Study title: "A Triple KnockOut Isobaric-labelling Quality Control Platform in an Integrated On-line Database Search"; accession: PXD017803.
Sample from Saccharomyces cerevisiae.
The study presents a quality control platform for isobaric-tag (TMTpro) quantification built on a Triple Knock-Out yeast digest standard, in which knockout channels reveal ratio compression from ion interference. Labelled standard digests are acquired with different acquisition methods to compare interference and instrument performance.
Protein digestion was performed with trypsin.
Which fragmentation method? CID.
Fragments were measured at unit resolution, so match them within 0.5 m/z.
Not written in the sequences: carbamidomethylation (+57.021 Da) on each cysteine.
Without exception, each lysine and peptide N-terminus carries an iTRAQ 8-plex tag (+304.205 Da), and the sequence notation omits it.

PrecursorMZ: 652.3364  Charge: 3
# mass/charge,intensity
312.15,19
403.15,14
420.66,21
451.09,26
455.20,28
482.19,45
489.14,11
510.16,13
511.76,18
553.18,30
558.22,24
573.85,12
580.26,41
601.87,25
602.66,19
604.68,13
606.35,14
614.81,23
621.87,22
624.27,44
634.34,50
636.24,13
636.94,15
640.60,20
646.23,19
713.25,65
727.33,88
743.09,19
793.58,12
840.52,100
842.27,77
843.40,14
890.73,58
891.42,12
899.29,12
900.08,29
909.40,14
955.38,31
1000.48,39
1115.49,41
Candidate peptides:
- FGAFICLECAGIHR (confidence 0.99)
Mods: only the fixed ones; Elemental formula: C80[13C]7H135N24[15N]O22S2; Share of listed intensity explained: 64%; Backbone bonds with an ion: 10 of 13; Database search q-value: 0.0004; From protein: ADP-ribosylation factor GTPase-activating protein GCS1 (GCS1, P35197); Position in protein: 41-54; Measured neutral mass: 1953.987 Da; Residues the ladder does not order: F1-A3, G11-I12
Assignments:
ion	m/z
y2+	312.15
y4+	482.19
y5+	553.18
y6+	713.25
y7+	842.27
y8+	955.38
y9+	1115.49
y9++	558.22
y10++	614.81
b3+	580.26
b4+	727.33
b5+	840.52
b5++	420.66
b6+	1000.48
b8++	621.87
b13++	890.73
p-H2O+++	646.23
y7+ isotope	843.40